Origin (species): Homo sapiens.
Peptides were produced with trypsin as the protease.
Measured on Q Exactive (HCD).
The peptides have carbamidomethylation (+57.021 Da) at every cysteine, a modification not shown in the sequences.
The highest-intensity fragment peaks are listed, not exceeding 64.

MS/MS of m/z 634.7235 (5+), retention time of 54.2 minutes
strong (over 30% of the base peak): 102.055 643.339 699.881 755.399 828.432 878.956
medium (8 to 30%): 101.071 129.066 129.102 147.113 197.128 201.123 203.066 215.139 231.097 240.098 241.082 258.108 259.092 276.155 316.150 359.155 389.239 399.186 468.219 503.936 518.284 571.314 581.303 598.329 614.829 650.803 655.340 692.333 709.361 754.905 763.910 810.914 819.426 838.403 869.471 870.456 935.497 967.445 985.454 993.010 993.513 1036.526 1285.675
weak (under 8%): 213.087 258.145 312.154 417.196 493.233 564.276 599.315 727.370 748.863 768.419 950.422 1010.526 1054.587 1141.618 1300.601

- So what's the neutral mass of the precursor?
  Evaluating 5 × (m/z − 1.00728) gives 3168.581 Da.

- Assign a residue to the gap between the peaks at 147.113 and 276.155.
  The separation is 129.042, consistent with glutamate (E) at residue mass 129.043.

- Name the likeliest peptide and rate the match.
  ENKNLQEEISDLTEQLGSSGKTIHELEK 99%

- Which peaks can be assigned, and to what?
  147.113 y1; 276.155 y2; 389.239 y3; 518.284 y4; 655.340 y5; 768.419 y6; 869.471 y7; 1054.587 y9; 1141.618 y10; 571.314 y10++; 614.829 y11++; 1285.675 y12; 643.339 y12++; 699.881 y13++; 763.910 y14++; 828.432 y15++; 878.956 y16++; 935.497 y17++; 993.010 y18++; 1036.526 y19++; 599.315 b5; 727.370 b6; 985.454 b8; 493.233 b8++; 1300.601 b11; 650.803 b11++; 129.102 y1-H2O; 258.145 y2-H2O; 754.905 y14-H2O++; 755.399 y14-NH3++; 819.426 y15-H2O++; 468.219 b4-H2O; 581.303 b5-H2O; 709.361 b6-H2O; 838.403 b7-H2O; 967.445 b8-H2O; 748.863 b13-H2O++; 102.055 a1; 197.128 int. LT-H2O; 201.123 int. IS; 203.066 int. SD; 213.087 int. TE-H2O; 215.139 int. LT; 231.097 int. TE; 240.098 int. QE-H2O; 241.082 int. EE-H2O; 258.108 int. QE; 259.092 int. EE; 316.150 int. ISD; 359.155 int. TEQ; 417.196 int. SDLT; 101.071 Imm-Q; 993.513 y18++ M+1

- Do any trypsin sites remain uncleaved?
  The sequence shows 2: after K3 and K21.